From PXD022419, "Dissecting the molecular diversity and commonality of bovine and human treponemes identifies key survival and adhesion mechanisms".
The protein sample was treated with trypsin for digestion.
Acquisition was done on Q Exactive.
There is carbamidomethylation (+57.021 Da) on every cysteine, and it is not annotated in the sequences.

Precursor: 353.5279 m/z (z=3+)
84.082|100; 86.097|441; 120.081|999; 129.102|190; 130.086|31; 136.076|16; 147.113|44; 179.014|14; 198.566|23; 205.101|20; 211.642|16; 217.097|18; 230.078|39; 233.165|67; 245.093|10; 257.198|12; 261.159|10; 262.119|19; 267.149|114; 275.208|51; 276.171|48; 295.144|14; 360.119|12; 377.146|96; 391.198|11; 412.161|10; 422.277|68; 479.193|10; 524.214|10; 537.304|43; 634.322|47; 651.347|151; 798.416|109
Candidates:
1) LFFNDFKK, very high, 99%
Chemical formula: C53H75N11O12
Residues the ladder does not order: L1-F2
Fragment assignments:
147.11,y1
275.21,y2
422.28,y3
211.64,y3²⁺
537.30,y4
651.35,y5
798.42,y6
261.16,b2
129.10,y1-H2O
130.09,y1-NH3
257.20,y2-H2O
634.32,y5-NH3
391.20,y6-NH3²⁺
233.17,a2
230.08,ND internal
262.12,FN internal
267.15,FF-CO internal
276.17,FK internal
295.14,FF internal
377.15,FND internal
524.21,FFND internal
84.08,immonium K-NH3
86.10,immonium L/I
120.08,immonium F